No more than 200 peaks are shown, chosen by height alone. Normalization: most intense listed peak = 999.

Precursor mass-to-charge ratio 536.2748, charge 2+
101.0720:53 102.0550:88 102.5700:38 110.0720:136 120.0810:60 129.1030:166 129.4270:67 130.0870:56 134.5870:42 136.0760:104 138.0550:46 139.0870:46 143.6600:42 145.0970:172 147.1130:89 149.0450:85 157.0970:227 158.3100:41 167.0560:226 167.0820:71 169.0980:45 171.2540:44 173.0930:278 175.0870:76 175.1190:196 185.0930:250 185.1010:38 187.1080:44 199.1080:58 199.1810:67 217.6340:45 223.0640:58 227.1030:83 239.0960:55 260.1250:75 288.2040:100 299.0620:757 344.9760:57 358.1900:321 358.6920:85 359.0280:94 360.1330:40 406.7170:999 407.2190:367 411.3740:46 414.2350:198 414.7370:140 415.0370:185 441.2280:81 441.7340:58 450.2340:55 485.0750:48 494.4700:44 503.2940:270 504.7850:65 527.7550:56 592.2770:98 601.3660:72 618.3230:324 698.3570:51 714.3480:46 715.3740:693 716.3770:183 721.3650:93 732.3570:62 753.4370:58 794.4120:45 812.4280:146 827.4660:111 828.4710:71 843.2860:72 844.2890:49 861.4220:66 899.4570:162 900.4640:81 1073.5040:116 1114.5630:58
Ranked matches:
1) TASPPDNTIR, near certain, 99%
PTMs: none
Elemental formula: C44H74N14O17
Precursor mass error: -0.6 ppm
Matched intensity: 52%
Bonds covered: 7 of 9
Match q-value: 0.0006
Protein match: Putative thiosulfate sulfurtransferase (cysA1, P9WHF9)
Organism: Mycobacterium tuberculosis
Measured neutral mass: 1070.535 Da
Residues the ladder does not order: T1-A2, N7-T8
Ions assigned: y7++ = 406.7170, y6 = 715.3740, y7++ iso1 = 407.2190, y5 = 618.3230, y6++ = 358.1900, b2 = 173.0930, y4 = 503.2940, internal SP = 185.0930, internal SP-CO = 157.0970, y1 = 175.1190, y6 iso1 = 716.3770, a2 = 145.0970, y8 = 899.4570, y7 = 812.4280, y2 = 288.2040, y6++ iso1 = 358.6920, y8 iso1 = 900.4640, y8-H2O++ = 441.2280, b3 = 260.1250, internal SP-H2O = 167.0820, y8-H2O++ iso1 = 441.7340, y8++ = 450.2340, y7-H2O = 794.4120

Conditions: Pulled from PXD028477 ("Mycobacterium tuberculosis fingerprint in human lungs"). The study's record names Homo sapiens and Mycobacterium tuberculosis H37Rv. Recorded for this sample: material: exhaled breath condensate; extract: total protein, trypsin digest. Digestion enzyme: trypsin. The spectra were recorded on Q Exactive HF-X.